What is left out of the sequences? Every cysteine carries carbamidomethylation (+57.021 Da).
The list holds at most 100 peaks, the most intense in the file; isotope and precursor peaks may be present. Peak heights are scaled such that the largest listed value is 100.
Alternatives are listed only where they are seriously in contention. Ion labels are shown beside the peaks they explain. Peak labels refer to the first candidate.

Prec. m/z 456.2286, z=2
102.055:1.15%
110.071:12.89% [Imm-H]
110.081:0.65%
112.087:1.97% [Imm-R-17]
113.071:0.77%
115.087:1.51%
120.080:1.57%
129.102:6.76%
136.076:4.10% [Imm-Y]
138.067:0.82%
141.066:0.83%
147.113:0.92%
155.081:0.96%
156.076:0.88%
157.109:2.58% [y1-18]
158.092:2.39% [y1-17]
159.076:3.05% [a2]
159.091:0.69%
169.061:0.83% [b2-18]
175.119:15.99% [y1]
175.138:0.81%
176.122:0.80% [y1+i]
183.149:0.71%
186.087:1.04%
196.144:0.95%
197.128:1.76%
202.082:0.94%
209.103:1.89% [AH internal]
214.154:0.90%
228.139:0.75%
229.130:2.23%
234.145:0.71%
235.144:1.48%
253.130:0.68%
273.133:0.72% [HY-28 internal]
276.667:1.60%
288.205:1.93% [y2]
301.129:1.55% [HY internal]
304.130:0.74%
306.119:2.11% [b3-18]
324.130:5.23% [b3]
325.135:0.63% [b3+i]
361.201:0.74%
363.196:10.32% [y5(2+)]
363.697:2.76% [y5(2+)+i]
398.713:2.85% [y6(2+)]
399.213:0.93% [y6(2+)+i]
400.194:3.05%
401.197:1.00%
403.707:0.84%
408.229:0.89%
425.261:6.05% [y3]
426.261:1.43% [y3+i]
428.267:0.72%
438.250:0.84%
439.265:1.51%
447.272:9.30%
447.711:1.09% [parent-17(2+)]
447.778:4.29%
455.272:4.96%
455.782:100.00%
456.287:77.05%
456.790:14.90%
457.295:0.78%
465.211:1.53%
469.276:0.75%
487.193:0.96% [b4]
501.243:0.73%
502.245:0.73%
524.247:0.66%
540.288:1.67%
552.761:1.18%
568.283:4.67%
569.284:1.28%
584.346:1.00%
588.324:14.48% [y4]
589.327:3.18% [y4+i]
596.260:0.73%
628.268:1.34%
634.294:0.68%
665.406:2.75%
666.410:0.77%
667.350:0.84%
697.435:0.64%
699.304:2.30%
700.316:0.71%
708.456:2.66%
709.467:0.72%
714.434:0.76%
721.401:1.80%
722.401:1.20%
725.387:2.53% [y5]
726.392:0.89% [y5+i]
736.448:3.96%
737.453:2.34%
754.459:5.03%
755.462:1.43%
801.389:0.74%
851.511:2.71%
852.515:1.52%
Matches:
#1 DAHYHLR 99%
Formula: C40H58N14O11
Calculated monoisotopic mass: 910.4409 Da
Precursor mass error: +1.9 ppm
Share of listed intensity explained: 26%
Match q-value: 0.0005
Neutral mass: 910.443 Da
Specificity: one end was not made by the enzyme

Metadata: Enzymatic digestion was performed using trypsin. MS2 spectra: HCD, acquired on Orbitrap Exploris 480.